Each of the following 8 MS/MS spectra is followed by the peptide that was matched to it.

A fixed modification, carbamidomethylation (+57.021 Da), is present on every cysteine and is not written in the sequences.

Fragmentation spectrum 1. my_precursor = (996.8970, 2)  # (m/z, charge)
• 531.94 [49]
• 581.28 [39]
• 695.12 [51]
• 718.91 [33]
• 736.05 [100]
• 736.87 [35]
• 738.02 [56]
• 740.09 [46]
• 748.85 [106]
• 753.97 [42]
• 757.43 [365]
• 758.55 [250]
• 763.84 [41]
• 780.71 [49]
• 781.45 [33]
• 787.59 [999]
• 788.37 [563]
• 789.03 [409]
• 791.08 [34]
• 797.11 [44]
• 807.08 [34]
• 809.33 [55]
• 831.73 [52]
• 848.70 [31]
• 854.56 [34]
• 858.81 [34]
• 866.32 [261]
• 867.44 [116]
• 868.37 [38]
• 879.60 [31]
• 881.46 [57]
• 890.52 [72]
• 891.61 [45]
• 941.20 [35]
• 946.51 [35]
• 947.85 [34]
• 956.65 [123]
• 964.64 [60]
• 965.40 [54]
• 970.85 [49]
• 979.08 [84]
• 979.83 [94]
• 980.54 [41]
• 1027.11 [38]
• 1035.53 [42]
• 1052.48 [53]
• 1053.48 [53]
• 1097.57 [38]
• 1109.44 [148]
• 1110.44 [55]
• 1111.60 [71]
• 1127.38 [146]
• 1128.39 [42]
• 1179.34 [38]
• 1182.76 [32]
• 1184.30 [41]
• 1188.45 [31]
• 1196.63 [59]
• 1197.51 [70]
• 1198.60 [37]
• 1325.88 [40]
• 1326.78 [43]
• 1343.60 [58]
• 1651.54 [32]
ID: LTQCM[Oxidation]FSGWGNSDCDAK (prob. 0.90)
Modifications: oxidation on M5; Error: -0.9 ppm; Bond coverage: 6 of 16
Peak identities:
  866.32 y8 or b7-H2O
  1109.44 y10
  1127.38 b9
  1196.63 y11
  1343.60 y12
  809.33 y7
  1052.48 y9
  1128.39 b9 M+1

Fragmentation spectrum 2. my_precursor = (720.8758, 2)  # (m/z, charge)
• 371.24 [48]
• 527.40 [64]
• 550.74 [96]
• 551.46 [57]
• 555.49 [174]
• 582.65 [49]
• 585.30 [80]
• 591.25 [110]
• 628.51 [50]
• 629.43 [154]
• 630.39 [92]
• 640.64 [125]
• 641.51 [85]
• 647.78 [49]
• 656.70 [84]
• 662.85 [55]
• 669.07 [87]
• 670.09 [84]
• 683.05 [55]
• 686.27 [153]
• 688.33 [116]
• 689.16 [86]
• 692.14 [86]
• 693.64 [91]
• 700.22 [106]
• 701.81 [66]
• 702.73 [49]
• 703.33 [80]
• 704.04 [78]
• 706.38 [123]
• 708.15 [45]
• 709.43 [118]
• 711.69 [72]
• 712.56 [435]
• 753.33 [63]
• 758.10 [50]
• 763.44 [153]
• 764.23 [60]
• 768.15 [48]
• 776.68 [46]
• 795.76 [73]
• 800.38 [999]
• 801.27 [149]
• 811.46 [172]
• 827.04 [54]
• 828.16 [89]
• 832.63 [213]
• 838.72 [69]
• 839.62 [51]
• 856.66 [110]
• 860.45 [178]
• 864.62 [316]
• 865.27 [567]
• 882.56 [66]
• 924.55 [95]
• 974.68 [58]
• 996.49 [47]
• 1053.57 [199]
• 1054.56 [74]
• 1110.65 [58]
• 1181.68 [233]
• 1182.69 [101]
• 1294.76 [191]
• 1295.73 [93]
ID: NANERPELEQIK (prob. 0.99)
Modifications: none; Error: +0.1 ppm; Bond coverage: 7 of 11
Peak identities:
  1181.68 b10
  1053.57 b9
  1294.76 b11
  811.46 b7
  856.66 y7
  1182.69 b10 M+1
  924.55 b8
  1295.73 b11 M+1
  585.30 b5
  1054.56 b9 M+1
  628.51 y10++

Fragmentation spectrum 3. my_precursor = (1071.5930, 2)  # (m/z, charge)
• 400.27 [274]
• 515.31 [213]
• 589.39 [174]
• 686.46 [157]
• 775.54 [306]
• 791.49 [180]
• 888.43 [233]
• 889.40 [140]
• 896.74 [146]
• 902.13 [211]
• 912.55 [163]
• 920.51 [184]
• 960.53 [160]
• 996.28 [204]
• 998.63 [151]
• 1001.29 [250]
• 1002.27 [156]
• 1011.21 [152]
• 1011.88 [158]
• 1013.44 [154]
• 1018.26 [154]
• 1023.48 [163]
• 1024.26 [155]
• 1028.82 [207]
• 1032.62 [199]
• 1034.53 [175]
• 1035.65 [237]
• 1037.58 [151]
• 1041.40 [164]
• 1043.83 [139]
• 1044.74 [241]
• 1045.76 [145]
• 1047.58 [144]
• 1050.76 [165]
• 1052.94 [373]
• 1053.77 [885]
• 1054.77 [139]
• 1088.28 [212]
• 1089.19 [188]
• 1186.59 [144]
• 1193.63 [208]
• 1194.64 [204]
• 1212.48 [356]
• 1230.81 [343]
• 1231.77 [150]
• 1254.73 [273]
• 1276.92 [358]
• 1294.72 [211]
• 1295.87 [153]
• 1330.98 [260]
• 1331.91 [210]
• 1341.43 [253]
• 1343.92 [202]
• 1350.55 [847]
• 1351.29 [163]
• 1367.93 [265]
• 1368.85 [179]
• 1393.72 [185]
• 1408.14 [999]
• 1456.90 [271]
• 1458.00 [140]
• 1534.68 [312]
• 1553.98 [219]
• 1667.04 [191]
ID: KGTGVQDLLTQLLWLAEEK (prob. 0.99)
Modifications: none; Error: -0.8 ppm; Bond coverage: 8 of 18
Peak identities:
  1230.81 y10
  775.54 y6
  1254.73 b12
  1456.90 y12
  1367.93 b13
  888.43 y7
  1553.98 b14
  1343.92 y11
  1667.04 b15
  1368.85 b13 M+1
  589.39 y5
  912.55 b9
  686.46 b7
  1013.44 b10
  998.63 b18++ or y18-H2O++
  1231.77 y10 M+1
  1458.00 y12 M+1
  889.40 y7 M+1

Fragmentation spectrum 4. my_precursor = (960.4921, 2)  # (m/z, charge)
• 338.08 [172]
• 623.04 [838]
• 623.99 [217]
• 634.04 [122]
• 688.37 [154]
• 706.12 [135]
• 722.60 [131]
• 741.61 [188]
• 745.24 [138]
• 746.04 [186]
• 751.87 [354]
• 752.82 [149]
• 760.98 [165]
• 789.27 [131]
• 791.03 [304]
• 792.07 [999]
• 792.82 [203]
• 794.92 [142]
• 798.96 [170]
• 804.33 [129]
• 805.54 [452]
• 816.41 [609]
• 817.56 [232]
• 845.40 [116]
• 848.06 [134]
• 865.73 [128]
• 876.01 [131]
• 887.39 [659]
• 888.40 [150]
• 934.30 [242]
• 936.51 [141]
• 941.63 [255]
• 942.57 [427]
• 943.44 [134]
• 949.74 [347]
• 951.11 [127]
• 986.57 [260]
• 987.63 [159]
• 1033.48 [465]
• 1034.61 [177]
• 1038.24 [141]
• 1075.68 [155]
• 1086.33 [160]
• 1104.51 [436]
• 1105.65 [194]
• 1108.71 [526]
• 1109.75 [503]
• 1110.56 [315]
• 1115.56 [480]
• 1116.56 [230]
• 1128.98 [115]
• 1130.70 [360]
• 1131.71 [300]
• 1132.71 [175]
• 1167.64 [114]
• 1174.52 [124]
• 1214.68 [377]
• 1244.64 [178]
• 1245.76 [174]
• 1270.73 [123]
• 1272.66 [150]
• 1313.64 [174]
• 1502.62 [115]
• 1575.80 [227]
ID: KYWEVVEVAPSTADPTK (prob. 0.90)
Modifications: none; Error: +1.0 ppm; Bond coverage: 7 of 16
Peak identities:
  887.39 y9
  816.41 y8
  1115.56 y11
  1033.48 b8
  805.54 b6
  1104.51 b9
  1214.68 y12
  986.57 y10
  934.30 b7
  817.56 y8 M+1
  1116.56 y11 M+1
  1575.80 b14
  1105.65 b9 M+1
  1034.61 b8 M+1
  1313.64 y13
  987.63 y10 M+1
  688.37 b5-H2O
  888.40 y9 M+1
  706.12 b5
  1270.73 b11-H2O

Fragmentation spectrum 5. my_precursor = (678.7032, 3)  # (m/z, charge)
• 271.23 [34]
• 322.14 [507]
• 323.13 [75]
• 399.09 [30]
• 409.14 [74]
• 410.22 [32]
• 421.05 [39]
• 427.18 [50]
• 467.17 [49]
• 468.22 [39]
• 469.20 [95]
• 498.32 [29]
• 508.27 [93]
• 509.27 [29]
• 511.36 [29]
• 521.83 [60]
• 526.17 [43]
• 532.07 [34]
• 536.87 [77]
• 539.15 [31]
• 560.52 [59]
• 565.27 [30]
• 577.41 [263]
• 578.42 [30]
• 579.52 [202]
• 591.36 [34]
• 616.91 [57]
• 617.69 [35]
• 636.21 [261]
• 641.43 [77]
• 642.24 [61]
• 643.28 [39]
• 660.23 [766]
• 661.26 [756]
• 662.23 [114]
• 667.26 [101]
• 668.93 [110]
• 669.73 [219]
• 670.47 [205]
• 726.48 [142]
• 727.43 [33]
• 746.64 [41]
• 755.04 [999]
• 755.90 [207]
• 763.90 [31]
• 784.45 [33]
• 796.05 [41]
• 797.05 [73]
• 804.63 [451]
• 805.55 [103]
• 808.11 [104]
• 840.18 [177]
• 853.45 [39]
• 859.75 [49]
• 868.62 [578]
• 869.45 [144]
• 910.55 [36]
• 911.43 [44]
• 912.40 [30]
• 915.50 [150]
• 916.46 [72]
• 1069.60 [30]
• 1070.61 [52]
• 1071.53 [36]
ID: GAGLGAVGLGKPGSANGGAGRPGR (prob. 0.99)
Modifications: none; Error: -0.0 ppm; Bond coverage: 10 of 23
Peak identities:
  755.04 y17++
  868.62 y20++
  804.63 y18++
  577.41 y13++
  636.21 y22+++
  669.73 y15++
  670.47 y7
  579.52 y20+++
  840.18 y19++
  726.48 y16++
  508.27 b7-H2O
  641.43 y14++
  427.18 b6
  526.17 b7
  565.27 b8-H2O
  509.27 b7-H2O M+1

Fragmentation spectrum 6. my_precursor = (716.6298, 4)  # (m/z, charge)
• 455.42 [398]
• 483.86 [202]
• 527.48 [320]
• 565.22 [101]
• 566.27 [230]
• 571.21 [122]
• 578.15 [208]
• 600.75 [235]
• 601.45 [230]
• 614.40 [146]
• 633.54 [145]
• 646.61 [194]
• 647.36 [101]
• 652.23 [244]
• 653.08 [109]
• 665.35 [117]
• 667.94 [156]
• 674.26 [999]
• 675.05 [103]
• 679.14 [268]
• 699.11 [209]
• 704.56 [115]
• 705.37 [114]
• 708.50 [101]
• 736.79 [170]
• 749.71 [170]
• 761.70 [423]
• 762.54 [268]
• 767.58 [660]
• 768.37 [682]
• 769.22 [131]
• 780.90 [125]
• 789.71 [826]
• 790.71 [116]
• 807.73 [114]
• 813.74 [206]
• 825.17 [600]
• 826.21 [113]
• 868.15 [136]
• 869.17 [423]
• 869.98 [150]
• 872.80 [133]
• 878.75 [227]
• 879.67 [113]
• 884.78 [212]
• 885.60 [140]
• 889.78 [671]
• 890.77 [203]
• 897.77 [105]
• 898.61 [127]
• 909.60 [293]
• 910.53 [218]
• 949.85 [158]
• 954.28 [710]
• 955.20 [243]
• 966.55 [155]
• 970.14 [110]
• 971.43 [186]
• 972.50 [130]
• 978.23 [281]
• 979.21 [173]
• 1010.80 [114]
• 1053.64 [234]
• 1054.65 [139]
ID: VIGGVVITMQRPAGSGPNYGPFVEYVR (prob. 0.90)
Modifications: none; Error: +1.8 ppm; Bond coverage: 5 of 26
Peak identities:
  455.42 y7++
  909.60 y7
  978.23 b20++
  566.27 y4
  910.53 y7 M+1
  949.85 b19++
  966.55 y8
  868.15 b18++
  665.35 y5

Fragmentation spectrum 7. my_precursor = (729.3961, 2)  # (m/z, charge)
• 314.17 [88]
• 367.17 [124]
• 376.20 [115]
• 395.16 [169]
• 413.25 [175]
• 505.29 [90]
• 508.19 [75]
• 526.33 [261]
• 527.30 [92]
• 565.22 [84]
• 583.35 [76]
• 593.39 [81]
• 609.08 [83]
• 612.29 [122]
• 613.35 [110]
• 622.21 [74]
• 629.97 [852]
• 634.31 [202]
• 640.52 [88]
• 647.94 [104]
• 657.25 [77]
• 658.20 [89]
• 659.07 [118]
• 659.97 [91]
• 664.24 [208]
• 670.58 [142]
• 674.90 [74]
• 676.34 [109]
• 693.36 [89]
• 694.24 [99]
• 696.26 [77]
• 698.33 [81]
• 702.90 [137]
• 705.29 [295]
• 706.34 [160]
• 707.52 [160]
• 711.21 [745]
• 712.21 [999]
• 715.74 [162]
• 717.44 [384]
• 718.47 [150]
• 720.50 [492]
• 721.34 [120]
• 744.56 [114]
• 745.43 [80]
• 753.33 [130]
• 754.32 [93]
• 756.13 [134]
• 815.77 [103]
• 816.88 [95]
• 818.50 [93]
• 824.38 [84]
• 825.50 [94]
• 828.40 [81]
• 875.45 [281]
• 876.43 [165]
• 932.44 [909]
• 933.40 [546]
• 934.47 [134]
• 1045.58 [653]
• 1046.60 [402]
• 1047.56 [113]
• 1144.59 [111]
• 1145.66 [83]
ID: ELAVLGGLAEESAAK (prob. 0.99)
Modifications: none; Error: +0.2 ppm; Bond coverage: 9 of 14
Peak identities:
  932.44 y10
  1045.58 y11
  933.40 y10 M+1
  720.50 precursor-H2O++
  1046.60 y11 M+1
  705.29 y7
  875.45 y9
  526.33 b5
  634.31 y6
  413.25 b4
  395.16 b4-H2O
  876.43 y9 M+1
  706.34 y7 M+1
  376.20 y4
  1144.59 y12
  818.50 y8
  527.30 b5 M+1
  505.29 y5
  314.17 b3
  640.52 b7
  1145.66 y12 M+1
  583.35 b6
  508.19 b5-H2O

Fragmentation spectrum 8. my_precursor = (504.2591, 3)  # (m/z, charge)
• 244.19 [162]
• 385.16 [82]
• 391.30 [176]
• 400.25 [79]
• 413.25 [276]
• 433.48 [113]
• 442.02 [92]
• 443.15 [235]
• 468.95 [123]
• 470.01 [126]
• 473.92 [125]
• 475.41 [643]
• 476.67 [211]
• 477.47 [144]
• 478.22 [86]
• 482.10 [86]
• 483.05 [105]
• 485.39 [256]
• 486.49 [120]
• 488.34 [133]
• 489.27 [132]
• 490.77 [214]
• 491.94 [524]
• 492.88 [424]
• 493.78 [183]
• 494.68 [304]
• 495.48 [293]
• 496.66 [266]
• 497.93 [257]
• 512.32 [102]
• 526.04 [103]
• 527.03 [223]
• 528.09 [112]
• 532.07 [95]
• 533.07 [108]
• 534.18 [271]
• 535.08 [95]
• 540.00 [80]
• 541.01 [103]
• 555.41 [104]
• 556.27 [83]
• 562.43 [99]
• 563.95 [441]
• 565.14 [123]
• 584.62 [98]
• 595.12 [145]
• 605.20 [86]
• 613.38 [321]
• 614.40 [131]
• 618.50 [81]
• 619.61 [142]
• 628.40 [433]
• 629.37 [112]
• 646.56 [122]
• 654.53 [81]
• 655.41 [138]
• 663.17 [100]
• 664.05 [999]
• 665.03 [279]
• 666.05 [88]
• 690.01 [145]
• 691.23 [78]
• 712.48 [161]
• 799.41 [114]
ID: SPAEANTQVTVTHR (prob. 0.99)
Modifications: none; Error: +1.3 ppm; Bond coverage: 8 of 13
Peak identities:
  664.05 y12++
  475.41 y13+++
  563.95 y10++
  628.40 y11++
  613.38 y5
  413.25 y3
  712.48 y6 or y13++
  614.40 y5 M+1
  799.41 b8
  512.32 y4
  385.16 b4
  400.25 b8++

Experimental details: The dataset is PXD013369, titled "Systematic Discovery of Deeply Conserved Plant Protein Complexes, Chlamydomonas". Sample from Chlamydomonas reinhardtii. Proteolysis: trypsin. Fragments were measured at unit resolution, so match them within 0.5 m/z.